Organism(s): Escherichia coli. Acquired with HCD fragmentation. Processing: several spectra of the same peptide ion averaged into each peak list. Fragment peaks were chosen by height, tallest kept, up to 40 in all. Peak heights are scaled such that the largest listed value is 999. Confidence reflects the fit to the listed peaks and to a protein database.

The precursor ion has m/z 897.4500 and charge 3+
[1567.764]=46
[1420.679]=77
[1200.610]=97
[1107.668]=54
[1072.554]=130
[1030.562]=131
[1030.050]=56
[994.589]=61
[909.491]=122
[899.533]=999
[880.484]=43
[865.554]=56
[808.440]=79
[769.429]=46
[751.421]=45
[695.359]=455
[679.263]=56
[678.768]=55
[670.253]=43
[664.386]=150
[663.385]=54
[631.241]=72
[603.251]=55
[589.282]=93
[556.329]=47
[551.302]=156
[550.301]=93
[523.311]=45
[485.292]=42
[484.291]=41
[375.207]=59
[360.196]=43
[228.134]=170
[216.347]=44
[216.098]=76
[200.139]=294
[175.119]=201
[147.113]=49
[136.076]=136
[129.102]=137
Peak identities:
mz,ion
136.076,imm(Y)
175.119,y1
200.139,y3-17^2
670.253,b12-18^2
679.263,b12^2
865.554,y7
994.589,y8
1030.050,y18^2
1030.562,y18^2 13C
1107.668,y9
Ranking: {"TN[Deamidated]YDHPSAMDHSLLLEHLQALKR": "90%"}
Formula: C117H184N34O37S
Bond coverage: 6 of 22
Organism: Escherichia coli